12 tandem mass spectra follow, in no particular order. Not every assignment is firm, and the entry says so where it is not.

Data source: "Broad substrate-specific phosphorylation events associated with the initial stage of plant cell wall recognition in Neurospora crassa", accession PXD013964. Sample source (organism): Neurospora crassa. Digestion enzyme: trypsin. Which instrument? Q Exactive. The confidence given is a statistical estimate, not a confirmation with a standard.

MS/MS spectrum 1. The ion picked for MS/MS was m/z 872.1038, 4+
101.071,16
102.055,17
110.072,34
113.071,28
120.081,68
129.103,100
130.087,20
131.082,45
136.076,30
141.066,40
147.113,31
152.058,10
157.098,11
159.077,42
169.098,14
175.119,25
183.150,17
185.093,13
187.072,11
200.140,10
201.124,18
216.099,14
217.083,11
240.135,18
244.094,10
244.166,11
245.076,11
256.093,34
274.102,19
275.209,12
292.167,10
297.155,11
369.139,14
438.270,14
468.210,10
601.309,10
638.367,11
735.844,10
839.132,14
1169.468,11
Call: GTDASNLHDEEVGADEM(+15.99)EFS(+79.97)DDEKEAEYKK as its M+1 isotope 60%
Fragment annotation:
101.071,16 (?)
102.055,17 (immonium E)
110.072,34 (immonium H)
113.071,28 (?)
120.081,68 (immonium F)
129.103,100 (y1-18)
130.087,20 (y1-17)
131.082,45 (a2)
136.076,30 (immonium Y)
141.066,40 (b2-18)
147.113,31 (y1)
152.058,10 (?)
157.098,11 (int VG)
159.077,42 (b2)
169.098,14 (?)
175.119,25 (?)
183.150,17 (?)
185.093,13 (?)
187.072,11 (int DA)
200.140,10 (?)
201.124,18 (?)
216.099,14 (?)
217.083,11 (int TD)
240.135,18 (?)
244.094,10 (int GAD)
244.166,11 (?)
245.076,11 (int DE)
256.093,34 (b3-18)
274.102,19 (b3)
275.209,12 (y2)
292.167,10 (int YK)
297.155,11 (?)
369.139,14 (?)
438.270,14 (y3)
468.210,10 (?)
601.309,10 (?)
638.367,11 (?)
735.844,10 (y12-98(2+))
839.132,14 (?)
1169.468,11 (b11)

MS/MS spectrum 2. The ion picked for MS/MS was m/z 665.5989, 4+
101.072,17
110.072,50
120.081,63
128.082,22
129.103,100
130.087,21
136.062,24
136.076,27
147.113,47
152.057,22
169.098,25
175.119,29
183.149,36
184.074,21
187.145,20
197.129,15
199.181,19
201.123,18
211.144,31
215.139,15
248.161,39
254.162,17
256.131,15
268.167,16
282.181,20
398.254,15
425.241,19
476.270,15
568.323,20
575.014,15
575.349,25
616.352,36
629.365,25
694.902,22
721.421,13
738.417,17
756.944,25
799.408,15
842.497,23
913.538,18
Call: RIQS(+79.97)TSSGATLSPAVAHAGPVIDITK as its M+2 isotope 30%; or RIQSTSS(+79.97)GATLSPAVAHAGPVIDITK as its M+2 isotope 20%; or RIQSTS(+79.97)SGATLSPAVAHAGPVIDITK as its M+2 isotope 20%; or RIQST(+79.97)SSGATLSPAVAHAGPVIDITK as its M+2 isotope 15%
Fragment annotation, assuming the first:
101.072,17 (immonium Q)
110.072,50 (immonium H)
120.081,63 (?)
128.082,22 (?)
129.103,100 (y1-18)
130.087,21 (y1-17)
136.062,24 (?)
136.076,27 (?)
147.113,47 (y1)
152.057,22 (?)
169.098,25 (?)
175.119,29 (?)
183.149,36 (?)
184.074,21 (?)
187.145,20 (?)
197.129,15 (?)
199.181,19 (?)
201.123,18 (?)
211.144,31 (?)
215.139,15 (?)
248.161,39 (y2)
254.162,17 (?)
256.131,15 (int SPA)
268.167,16 (int PAV)
282.181,20 (?)
398.254,15 (b3)
425.241,19 (int PVID)
476.270,15 (y4)
568.323,20 (b5-98)
575.014,15 (?)
575.349,25 (?)
616.352,36 (?)
629.365,25 (?)
694.902,22 (y14(2+))
721.421,13 (?)
738.417,17 (y15(2+))
756.944,25 (?)
799.408,15 (b8-98)
842.497,23 (y8)
913.538,18 (y9)

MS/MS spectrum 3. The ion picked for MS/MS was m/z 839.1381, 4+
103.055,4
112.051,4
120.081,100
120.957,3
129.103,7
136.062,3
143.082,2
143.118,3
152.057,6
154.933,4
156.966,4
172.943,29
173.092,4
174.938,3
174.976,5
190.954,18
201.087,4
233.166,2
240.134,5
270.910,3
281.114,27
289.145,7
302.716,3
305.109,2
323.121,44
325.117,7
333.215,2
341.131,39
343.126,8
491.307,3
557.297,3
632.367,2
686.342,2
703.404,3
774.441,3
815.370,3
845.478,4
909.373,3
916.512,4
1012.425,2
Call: no confident match

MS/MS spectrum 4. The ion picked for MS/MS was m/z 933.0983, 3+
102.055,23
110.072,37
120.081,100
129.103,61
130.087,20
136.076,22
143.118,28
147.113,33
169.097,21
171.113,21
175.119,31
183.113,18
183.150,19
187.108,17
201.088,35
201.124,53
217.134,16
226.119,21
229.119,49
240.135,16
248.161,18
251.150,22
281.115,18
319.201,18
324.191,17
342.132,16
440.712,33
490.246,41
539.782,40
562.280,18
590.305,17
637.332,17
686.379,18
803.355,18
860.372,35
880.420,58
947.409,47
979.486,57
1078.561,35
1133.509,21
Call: HISDIANEVVTSAEVSVSGGS(+79.97)DNEATK as its M+1 isotope 90%
Bond coverage: 10 of 26
Fragment annotation:
102.055,23 (immonium E)
110.072,37 (immonium H)
120.081,100 (?)
129.103,61 (y1-18)
130.087,20 (y1-17)
136.076,22 (?)
143.118,28 (?)
147.113,33 (y1)
169.097,21 (int VS-18)
171.113,21 (?)
175.119,31 (?)
183.113,18 (int IS-18)
183.150,19 (?)
187.108,17 (int VS)
201.088,35 (int AE)
201.124,53 (int IS)
217.134,16 (?)
226.119,21 (?)
229.119,49 (int DI)
240.135,16 (?)
248.161,18 (y2)
251.150,22 (b2)
281.115,18 (?)
319.201,18 (y3)
324.191,17 (?)
342.132,16 (?)
440.712,33 (b8(2+))
490.246,41 (b9(2+))
539.782,40 (b10(2+))
562.280,18 (y5)
590.305,17 (b11(2+))
637.332,17 (b6)
686.379,18 (?)
803.355,18 (y8-98)
860.372,35 (y9-98)
880.420,58 (b8)
947.409,47 (y10-98)
979.486,57 (b9)
1078.561,35 (b10)
1133.509,21 (y12-98)

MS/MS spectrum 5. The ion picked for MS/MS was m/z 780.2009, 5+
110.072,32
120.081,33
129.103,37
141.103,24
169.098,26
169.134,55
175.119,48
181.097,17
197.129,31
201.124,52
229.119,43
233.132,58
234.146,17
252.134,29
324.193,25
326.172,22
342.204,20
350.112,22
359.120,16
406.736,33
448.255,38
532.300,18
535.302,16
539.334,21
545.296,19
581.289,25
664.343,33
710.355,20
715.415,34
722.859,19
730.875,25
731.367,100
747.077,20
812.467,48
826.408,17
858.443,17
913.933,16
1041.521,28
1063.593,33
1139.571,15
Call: VDLFVHDPSEPAISHAPTPAPVIETIPAT(+79.97)PPASSVVR as its M+2 isotope 60%
Fragment annotation:
110.072,32 (immonium H)
120.081,33 (immonium F)
129.103,37 (?)
141.103,24 (?)
169.098,26 (?)
169.134,55 (?)
175.119,48 (y1)
181.097,17 (?)
197.129,31 (?)
201.124,52 (?)
229.119,43 (?)
233.132,58 (?)
234.146,17 (?)
252.134,29 (?)
324.193,25 (int VIE-18)
326.172,22 (?)
342.204,20 (int VIE)
350.112,22 (int PAT(+79.97))
359.120,16 (?)
406.736,33 (y8(2+))
448.255,38 (y9-98(2+))
532.300,18 (y11-98(2+))
535.302,16 (?)
539.334,21 (?)
545.296,19 (?)
581.289,25 (y11(2+))
664.343,33 (?)
710.355,20 (?)
715.415,34 (y7)
722.859,19 (?)
730.875,25 (?)
731.367,100 (?)
747.077,20 (?)
812.467,48 (y8)
826.408,17 (b7)
858.443,17 (?)
913.933,16 (?)
1041.521,28 (b20(2+))
1063.593,33 (y11-98)
1139.571,15 (b22(2+))

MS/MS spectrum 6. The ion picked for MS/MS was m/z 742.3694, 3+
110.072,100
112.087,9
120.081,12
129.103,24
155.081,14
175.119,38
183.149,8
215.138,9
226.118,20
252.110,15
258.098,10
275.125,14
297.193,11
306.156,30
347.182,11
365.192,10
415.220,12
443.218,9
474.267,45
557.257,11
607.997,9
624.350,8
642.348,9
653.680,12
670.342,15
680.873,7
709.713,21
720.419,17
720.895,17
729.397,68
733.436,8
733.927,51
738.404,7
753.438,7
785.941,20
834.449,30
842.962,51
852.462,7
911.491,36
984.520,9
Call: PAHHNLPPVSSRPPPS(+79.97)PTTR 70%; or PAHHNLPPVSS(+79.97)RPPPSPTTR 10%; or PAHHNLPPVS(+79.97)SRPPPSPTTR 10%
Fragment annotation, assuming the first:
110.072,100 (immonium H)
112.087,9 (immonium R-17)
120.081,12 (?)
129.103,24 (?)
155.081,14 (?)
175.119,38 (y1)
183.149,8 (?)
215.138,9 (?)
226.118,20 (?)
252.110,15 (int HN)
258.098,10 (?)
275.125,14 (int HH)
297.193,11 (?)
306.156,30 (b3)
347.182,11 (?)
365.192,10 (int HNL)
415.220,12 (a4)
443.218,9 (b4)
474.267,45 (y4)
557.257,11 (b5)
607.997,9 (?)
624.350,8 (int PPVSSR)
642.348,9 (a6)
653.680,12 (?)
670.342,15 (b6)
680.873,7 (y13-98(2+))
709.713,21 (precursor-98(3+))
720.419,17 (?)
720.895,17 (?)
729.397,68 (y14-98(2+))
733.436,8 (?)
733.927,51 (?)
738.404,7 (?)
753.438,7 (?)
785.941,20 (y15-98(2+))
834.449,30 (y8-98)
842.962,51 (y16-98(2+))
852.462,7 (?)
911.491,36 (y17-98(2+))
984.520,9 (?)

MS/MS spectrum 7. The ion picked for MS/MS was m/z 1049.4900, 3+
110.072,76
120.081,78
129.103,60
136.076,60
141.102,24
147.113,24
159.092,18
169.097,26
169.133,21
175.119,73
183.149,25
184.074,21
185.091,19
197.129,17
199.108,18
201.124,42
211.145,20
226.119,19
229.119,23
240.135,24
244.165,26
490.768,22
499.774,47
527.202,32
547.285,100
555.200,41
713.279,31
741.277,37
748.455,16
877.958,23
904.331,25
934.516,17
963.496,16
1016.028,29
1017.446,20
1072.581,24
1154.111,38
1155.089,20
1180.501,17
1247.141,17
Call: MNGDHWYLYITSPTSSLT(+79.97)PPRTPTSSR as its M+1 isotope 20%; or MNGDHWYLYITS(+79.97)PTSSLTPPRTPTSSR as its M+1 isotope 20%; or MNGDHWYLYITSPTSSLTPPRT(+79.97)PTSSR as its M+1 isotope 20%; or MNGDHWYLYITSPTSS(+79.97)LTPPRTPTSSR as its M+1 isotope 10%
Fragment annotation, assuming the first:
110.072,76 (immonium H)
120.081,78 (?)
129.103,60 (?)
136.076,60 (immonium Y)
141.102,24 (?)
147.113,24 (?)
159.092,18 (immonium W)
169.097,26 (?)
169.133,21 (?)
175.119,73 (y1)
183.149,25 (?)
184.074,21 (?)
185.091,19 (int SP)
197.129,17 (?)
199.108,18 (int PT)
201.124,42 (int SL)
211.145,20 (?)
226.119,19 (?)
229.119,23 (?)
240.135,24 (?)
244.165,26 (?)
490.768,22 (y9-18(2+))
499.774,47 (y9(2+))
527.202,32 (a5)
547.285,100 (y5)
555.200,41 (b5)
713.279,31 (?)
741.277,37 (b6)
748.455,16 (?)
877.958,23 (y17-98(2+))
904.331,25 (b7)
934.516,17 (?)
963.496,16 (?)
1016.028,29 (y19-98(2+))
1017.446,20 (?)
1072.581,24 (y20-98(2+))
1154.111,38 (y21-98(2+))
1155.089,20 (?)
1180.501,17 (b9)
1247.141,17 (y22-98(2+))

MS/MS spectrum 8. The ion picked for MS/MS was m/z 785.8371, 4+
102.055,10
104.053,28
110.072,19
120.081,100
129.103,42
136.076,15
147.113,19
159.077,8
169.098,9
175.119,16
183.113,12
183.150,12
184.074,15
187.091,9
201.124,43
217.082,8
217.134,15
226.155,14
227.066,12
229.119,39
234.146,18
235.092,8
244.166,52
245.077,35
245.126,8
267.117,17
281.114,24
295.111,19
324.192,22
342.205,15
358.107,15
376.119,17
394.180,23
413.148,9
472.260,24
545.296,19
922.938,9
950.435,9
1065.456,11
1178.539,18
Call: EDMMMTGTSPYLTHQS(+79.97)PSFHSSSYIPK as its M+1 isotope 15%; or EDMMMTGTS(+79.97)PYLTHQSPSFHSSSYIPK as its M+1 isotope 15%; or EDMMMTGTSPYLTHQSPSFHSSSY(+79.97)IPK as its M+1 isotope 5%
Fragment annotation, assuming the first:
102.055,10 (a1)
104.053,28 (immonium M)
110.072,19 (immonium H)
120.081,100 (immonium F)
129.103,42 (y1-18)
136.076,15 (immonium Y)
147.113,19 (y1)
159.077,8 (int TG)
169.098,9 (?)
175.119,16 (?)
183.113,12 (?)
183.150,12 (?)
184.074,15 (?)
187.091,9 (?)
201.124,43 (?)
217.082,8 (a2)
217.134,15 (?)
226.155,14 (y2-18)
227.066,12 (b2-18)
229.119,39 (?)
234.146,18 (?)
235.092,8 (?)
244.166,52 (y2)
245.077,35 (b2)
245.126,8 (?)
267.117,17 (?)
281.114,24 (?)
295.111,19 (?)
324.192,22 (?)
342.205,15 (?)
358.107,15 (b3-18)
376.119,17 (b3)
394.180,23 (?)
413.148,9 (?)
472.260,24 (?)
545.296,19 (?)
922.938,9 (?)
950.435,9 (?)
1065.456,11 (?)
1178.539,18 (?)

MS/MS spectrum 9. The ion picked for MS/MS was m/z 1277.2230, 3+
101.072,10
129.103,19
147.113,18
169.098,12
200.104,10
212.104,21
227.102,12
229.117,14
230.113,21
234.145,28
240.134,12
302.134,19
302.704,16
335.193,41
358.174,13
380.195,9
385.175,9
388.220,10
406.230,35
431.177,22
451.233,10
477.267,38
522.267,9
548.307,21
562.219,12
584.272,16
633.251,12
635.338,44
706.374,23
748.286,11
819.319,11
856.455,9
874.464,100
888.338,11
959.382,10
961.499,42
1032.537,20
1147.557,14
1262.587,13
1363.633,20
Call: SDVEMADASAAQT(+79.97)PAPESAAQTQQTDDASPAASAAATSK as its M+1 isotope 70%; or SDVEMADAS(+79.97)AAQTPAPESAAQTQQTDDASPAASAAATSK as its M+1 isotope 10%; or SDVEMADASAAQTPAPES(+79.97)AAQTQQTDDASPAASAAATSK as its M+1 isotope 5%; or SDVEMADASAAQTPAPESAAQT(+79.97)QQTDDASPAASAAATSK as its M+1 isotope 5%
Fragment annotation, assuming the first:
101.072,10 (immonium Q)
129.103,19 (y1-18)
147.113,18 (y1)
169.098,12 (int PA)
200.104,10 (int AQ)
212.104,21 (int QT-18)
227.102,12 (int PE)
229.117,14 (int VE)
230.113,21 (int QT)
234.145,28 (y2)
240.134,12 (int PAA)
302.134,19 (b3)
302.704,16 (?)
335.193,41 (y3)
358.174,13 (int QTQ)
380.195,9 (?)
385.175,9 (int APES)
388.220,10 (y4-18)
406.230,35 (y4)
431.177,22 (b4)
451.233,10 (?)
477.267,38 (y5)
522.267,9 (?)
548.307,21 (y6)
562.219,12 (b5)
584.272,16 (int PESAAQ)
633.251,12 (b6)
635.338,44 (y7)
706.374,23 (y8)
748.286,11 (b7)
819.319,11 (b8)
856.455,9 (y10-18)
874.464,100 (y10)
888.338,11 (b9-18)
959.382,10 (b10-18)
961.499,42 (y11)
1032.537,20 (y12)
1147.557,14 (y13)
1262.587,13 (y14)
1363.633,20 (y15)

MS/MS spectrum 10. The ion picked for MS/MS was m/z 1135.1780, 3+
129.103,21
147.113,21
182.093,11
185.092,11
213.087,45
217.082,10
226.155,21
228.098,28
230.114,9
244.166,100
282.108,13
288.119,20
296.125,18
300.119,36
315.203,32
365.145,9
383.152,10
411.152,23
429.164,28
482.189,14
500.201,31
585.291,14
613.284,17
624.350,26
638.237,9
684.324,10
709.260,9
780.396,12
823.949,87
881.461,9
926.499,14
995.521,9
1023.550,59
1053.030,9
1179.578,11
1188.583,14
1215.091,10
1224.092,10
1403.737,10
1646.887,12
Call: GSTPDSEALAS(+79.97)SDDEVDPLRQEPPPTSTQAPK as its M+1 isotope 50%; or GSTPDSEALASS(+79.97)DDEVDPLRQEPPPTSTQAPK as its M+1 isotope 35%
Fragment annotation, assuming the first:
129.103,21 (y1-18)
147.113,21 (y1)
182.093,11 (?)
185.092,11 (int PD-28)
213.087,45 (int PD)
217.082,10 (int SE)
226.155,21 (y2-18)
228.098,28 (b3-18)
230.114,9 (int TQ)
244.166,100 (y2)
282.108,13 (int PDS-18)
288.119,20 (int SEA)
296.125,18 (?)
300.119,36 (int PDS)
315.203,32 (y3)
365.145,9 (?)
383.152,10 (?)
411.152,23 (?)
429.164,28 (int PDSE)
482.189,14 (?)
500.201,31 (int PDSEA)
585.291,14 (?)
613.284,17 (int PDSEAL)
624.350,26 (int PLRQE)
638.237,9 (?)
684.324,10 (?)
709.260,9 (?)
780.396,12 (?)
823.949,87 (y15(2+))
881.461,9 (y16(2+))
926.499,14 (y9)
995.521,9 (y18(2+))
1023.550,59 (y10)
1053.030,9 (y19(2+))
1179.578,11 (?)
1188.583,14 (?)
1215.091,10 (?)
1224.092,10 (y23-98(2+))
1403.737,10 (?)
1646.887,12 (y15)

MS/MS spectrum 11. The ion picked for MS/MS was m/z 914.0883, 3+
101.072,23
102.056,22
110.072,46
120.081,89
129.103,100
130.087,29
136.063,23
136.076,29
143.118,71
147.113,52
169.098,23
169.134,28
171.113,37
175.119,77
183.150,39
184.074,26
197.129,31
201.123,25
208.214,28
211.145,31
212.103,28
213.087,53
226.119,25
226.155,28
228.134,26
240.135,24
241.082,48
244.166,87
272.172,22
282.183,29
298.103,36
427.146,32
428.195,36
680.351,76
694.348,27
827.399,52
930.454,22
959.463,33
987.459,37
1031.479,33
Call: RSS(+79.97)LASNNAAAGPGPAAN(+0.98)GSLDPHAAER 15%; or RSSLAS(+79.97)NNAAAGPGPAANGSLDPHAAER as its M+1 isotope 10%; or RSS(+79.97)LASNNAAAGPGPAANGSLDPHAAER as its M+1 isotope 10%; or RS(+79.97)SLASNNAAAGPGPAANGSLDPHAAER as its M+1 isotope 10%
Fragment annotation, assuming the first:
101.072,23 (?)
102.056,22 (immonium E)
110.072,46 (immonium H)
120.081,89 (?)
129.103,100 (?)
130.087,29 (?)
136.063,23 (?)
136.076,29 (?)
143.118,71 (?)
147.113,52 (?)
169.098,23 (?)
169.134,28 (?)
171.113,37 (?)
175.119,77 (y1)
183.150,39 (?)
184.074,26 (?)
197.129,31 (?)
201.123,25 (?)
208.214,28 (?)
211.145,31 (?)
212.103,28 (?)
213.087,53 (?)
226.119,25 (?)
226.155,28 (?)
228.134,26 (?)
240.135,24 (?)
241.082,48 (?)
244.166,87 (?)
272.172,22 (?)
282.183,29 (?)
298.103,36 (?)
427.146,32 (?)
428.195,36 (?)
680.351,76 (y6)
694.348,27 (?)
827.399,52 (?)
930.454,22 (?)
959.463,33 (?)
987.459,37 (?)
1031.479,33 (?)

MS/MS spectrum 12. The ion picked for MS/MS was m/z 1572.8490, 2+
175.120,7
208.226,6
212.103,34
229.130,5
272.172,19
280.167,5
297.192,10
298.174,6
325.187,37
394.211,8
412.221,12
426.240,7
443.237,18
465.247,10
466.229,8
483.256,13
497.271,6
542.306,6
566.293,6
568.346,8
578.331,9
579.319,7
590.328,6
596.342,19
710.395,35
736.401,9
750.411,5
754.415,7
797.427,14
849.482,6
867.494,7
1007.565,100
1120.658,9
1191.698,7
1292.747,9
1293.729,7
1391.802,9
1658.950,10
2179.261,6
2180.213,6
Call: VATPNISALPLSPGS(+79.97)PGIVTAIPLSPAVGNPR as its M+1 isotope 55%; or VATPNISALPLS(+79.97)PGSPGIVTAIPLSPAVGNPR as its M+1 isotope 40%
Fragment annotation, assuming the first:
175.120,7 (y1)
208.226,6 (?)
212.103,34 (int PN)
229.130,5 (?)
272.172,19 (y2)
280.167,5 (int PLS-18)
297.192,10 (?)
298.174,6 (int PLS)
325.187,37 (int PNI)
394.211,8 (?)
412.221,12 (int PNIS)
426.240,7 (?)
443.237,18 (y4)
465.247,10 (b5-18)
466.229,8 (b5-17)
483.256,13 (b5)
497.271,6 (?)
542.306,6 (y5)
566.293,6 (?)
568.346,8 (a6)
578.331,9 (b6-18)
579.319,7 (b6-17)
590.328,6 (?)
596.342,19 (b6)
710.395,35 (y7)
736.401,9 (b8-18)
750.411,5 (?)
754.415,7 (b8)
797.427,14 (y8)
849.482,6 (b9-18)
867.494,7 (b9)
1007.565,100 (y10)
1120.658,9 (y11)
1191.698,7 (?)
1292.747,9 (?)
1293.729,7 (?)
1391.802,9 (y14)
1658.950,10 (y17)
2179.261,6 (?)
2180.213,6 (?)